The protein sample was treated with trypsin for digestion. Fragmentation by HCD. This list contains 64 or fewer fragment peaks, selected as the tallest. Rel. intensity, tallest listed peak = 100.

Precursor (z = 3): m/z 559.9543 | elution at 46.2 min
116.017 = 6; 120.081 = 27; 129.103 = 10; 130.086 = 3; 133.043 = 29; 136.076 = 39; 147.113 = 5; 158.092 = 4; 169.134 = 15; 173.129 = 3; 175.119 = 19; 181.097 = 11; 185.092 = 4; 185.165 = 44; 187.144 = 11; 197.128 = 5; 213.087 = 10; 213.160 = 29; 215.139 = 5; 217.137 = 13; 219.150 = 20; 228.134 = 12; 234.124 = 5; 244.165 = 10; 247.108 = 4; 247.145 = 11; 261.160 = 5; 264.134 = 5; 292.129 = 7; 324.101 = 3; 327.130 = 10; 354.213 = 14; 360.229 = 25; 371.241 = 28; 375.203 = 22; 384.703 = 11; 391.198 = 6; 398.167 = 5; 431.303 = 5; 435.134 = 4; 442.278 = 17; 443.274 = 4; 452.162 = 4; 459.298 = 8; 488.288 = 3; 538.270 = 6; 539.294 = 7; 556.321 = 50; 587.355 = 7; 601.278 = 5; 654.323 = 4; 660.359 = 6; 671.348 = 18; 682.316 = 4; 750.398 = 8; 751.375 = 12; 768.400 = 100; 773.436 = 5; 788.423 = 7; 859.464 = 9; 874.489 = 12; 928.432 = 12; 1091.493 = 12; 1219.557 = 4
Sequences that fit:
  VIFVQYC[Carbamidomethyl]PDNAPVR - firm, 99%
Modified residues: carbamidomethylation on C7
Error: +3.9 ppm
Matched intensity: 83%
Neutral mass: 1676.841 Da
Order not shown by the fragments: V1-I2, P12-V13
Ion assignments: 120.081 = immonium F, 133.043 = immonium C(cam), 136.076 = immonium Y, 158.092 = y1-NH3, 169.134 = int PV-CO, 175.119 = y1, 185.092 = int PD-CO, 185.165 = a2, 197.128 = int PV, 213.087 = int PD, 213.160 = b2, 219.150 = int FV-CO, 228.134 = int VQ, 247.145 = int FV, 261.160 = int IF, 264.134 = int QY-CO, 292.129 = int QY, 324.101 = int YC[Carbamidomethyl], 327.130 = int PDN, 354.213 = y3-NH3, 360.229 = b3, 371.241 = y3, 375.203 = int FVQ, 384.703 = y7++, 391.198 = int VQY, 398.167 = int PDNA, 431.303 = a4, 442.278 = y4, 452.162 = int QYC[Carbamidomethyl], 459.298 = b4, 488.288 = int IFVQ, 538.270 = int FVQY, 539.294 = y5-NH3, 556.321 = y5, 587.355 = b5, 601.278 = y10-H2O++, 654.323 = y6-NH3, 671.348 = y6, 751.375 = y7-NH3, 768.400 = y7, 928.432 = y8, 1091.493 = y9, 1219.557 = y10